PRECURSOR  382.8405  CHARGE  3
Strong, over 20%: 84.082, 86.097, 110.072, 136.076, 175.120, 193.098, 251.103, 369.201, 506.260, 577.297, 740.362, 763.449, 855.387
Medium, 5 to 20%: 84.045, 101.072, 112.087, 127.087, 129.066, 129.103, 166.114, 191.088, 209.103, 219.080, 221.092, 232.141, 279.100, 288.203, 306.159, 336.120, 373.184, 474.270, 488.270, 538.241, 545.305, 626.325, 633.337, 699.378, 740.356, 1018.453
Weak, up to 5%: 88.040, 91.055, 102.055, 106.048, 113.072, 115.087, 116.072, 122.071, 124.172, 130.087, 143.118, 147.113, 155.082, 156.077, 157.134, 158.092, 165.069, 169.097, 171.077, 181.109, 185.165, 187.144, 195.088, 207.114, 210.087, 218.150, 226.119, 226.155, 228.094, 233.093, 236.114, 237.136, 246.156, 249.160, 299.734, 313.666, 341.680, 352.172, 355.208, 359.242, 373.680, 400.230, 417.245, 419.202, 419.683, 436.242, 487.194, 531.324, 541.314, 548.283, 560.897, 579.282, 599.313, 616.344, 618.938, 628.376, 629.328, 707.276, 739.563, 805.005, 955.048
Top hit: AGYDYAHHGR
Confidence: near certain
Calculated mass: 1145.5003 Da
Precursor mass error: -0.5 ppm
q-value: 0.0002
Protein: F420-dependent glucose-6-phosphate dehydrogenase (fgd3, A0ABY3YWT6)
Protein positions: 257-266
Precursor neutral mass: 1145.500 Da
Residues whose order the peaks leave open: none
Annotation:
175.120  y1
232.141  y2
369.201  y3
506.260  y4
577.297  y5
740.356  y6
855.387  y7
1018.453  y8
538.241  y9++
129.066  b2
158.092  y1-NH3
352.172  y3-NH3
419.683  y7-NH3++
101.072  a2
181.109  AH-CO internal
193.098  GY-CO internal
195.088  HG internal
209.103  AH internal
221.092  GY internal
251.103  YD-CO internal
279.100  YD internal
336.120  GYD internal
487.194  DYAH internal
88.040  imm D
110.072  imm H
112.087  imm R-NH3
136.076  imm Y

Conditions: The sample was obtained from Streptomyces rimosus subsp. rimosus. The protease here was trypsin. Data acquired on Q Exactive HF. Fragments with a clear isotope pattern were recalculated as singly charged ions.